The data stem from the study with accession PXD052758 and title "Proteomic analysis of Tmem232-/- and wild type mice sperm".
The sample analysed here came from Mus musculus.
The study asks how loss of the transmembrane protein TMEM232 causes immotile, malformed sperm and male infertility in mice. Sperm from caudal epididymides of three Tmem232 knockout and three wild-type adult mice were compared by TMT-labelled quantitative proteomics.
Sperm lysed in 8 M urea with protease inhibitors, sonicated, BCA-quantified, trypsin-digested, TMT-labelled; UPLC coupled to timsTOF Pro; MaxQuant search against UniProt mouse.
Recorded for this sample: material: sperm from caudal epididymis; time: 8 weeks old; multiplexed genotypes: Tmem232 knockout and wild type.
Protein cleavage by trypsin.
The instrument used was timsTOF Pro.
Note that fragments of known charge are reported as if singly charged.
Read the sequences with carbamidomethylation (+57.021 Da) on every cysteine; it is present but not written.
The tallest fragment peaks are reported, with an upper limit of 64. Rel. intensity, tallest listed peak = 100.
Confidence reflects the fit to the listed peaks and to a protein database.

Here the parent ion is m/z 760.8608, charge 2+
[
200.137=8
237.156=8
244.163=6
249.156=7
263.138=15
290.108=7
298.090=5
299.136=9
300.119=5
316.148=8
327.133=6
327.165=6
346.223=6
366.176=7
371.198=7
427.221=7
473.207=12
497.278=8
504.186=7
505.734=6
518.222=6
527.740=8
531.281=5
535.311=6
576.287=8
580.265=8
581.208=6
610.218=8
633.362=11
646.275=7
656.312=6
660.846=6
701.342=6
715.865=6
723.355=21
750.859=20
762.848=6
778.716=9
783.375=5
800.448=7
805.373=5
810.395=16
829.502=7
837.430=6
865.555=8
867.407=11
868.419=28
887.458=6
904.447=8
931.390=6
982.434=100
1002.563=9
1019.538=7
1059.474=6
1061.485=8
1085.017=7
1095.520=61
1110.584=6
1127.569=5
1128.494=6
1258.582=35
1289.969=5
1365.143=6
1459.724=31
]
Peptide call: VYYIDGSFSWGAR, probability 99%
Mods: none
Elemental formula: C72H97N17O20
Monoisotopic mass: 1519.7096 Da
Matched intensity: 36%
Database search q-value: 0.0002
Protein match: Membrane cofactor protein (Cd46, O88174)
Protein's organism: Mus musculus
Measured neutral mass: 1519.707 Da
Residues the ladder does not order: V1-Y2, G6-S7, S9-R13
Fragment annotation:
982.434	y9
1095.520	y10
1258.582	y11
723.355	y6
263.138	b2
867.407	y8
576.287	y5